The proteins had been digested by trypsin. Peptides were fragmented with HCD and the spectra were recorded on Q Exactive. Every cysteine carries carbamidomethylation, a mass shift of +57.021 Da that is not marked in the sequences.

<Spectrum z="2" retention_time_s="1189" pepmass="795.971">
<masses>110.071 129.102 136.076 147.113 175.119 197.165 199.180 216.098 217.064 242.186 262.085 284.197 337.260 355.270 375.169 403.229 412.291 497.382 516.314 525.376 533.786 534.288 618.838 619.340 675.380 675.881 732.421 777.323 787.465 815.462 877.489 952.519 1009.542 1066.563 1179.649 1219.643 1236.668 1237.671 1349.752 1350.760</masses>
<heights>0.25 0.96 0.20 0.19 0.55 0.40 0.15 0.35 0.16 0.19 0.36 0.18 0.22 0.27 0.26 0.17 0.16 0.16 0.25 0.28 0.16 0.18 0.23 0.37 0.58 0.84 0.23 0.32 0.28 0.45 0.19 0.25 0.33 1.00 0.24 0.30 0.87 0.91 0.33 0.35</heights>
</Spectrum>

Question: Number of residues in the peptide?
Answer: A total of 15 residues.

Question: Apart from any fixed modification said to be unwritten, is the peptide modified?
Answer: Nope.

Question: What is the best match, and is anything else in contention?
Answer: KLIGLGGHGLEIVER
Confidence: 0.99
Competing matches: none

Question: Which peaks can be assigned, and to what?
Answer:
  175.119 y1
  403.229 y3
  516.314 y4
  815.462 y7
  952.519 y8
  1009.542 y9
  1066.563 y10
  533.786 y10²⁺
  1179.649 y11
  1236.668 y12
  618.838 y12²⁺
  1349.752 y13
  675.380 y13²⁺
  242.186 b2
  355.270 b3
  412.291 b4
  525.376 b5
  1219.643 y12-NH3
  337.260 b3-H2O
  497.382 a5
  284.197 int(LIG)
  110.071 imm. H
  534.288 y10²⁺ isotope
  675.881 y13²⁺ isotope
  1237.671 y12 isotope
  1350.760 y13 isotope

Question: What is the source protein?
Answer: Riboflavin biosynthesis protein RibBA (ribBA, A3DBL8, Acetivibrio thermocellus), residues 357 to 371.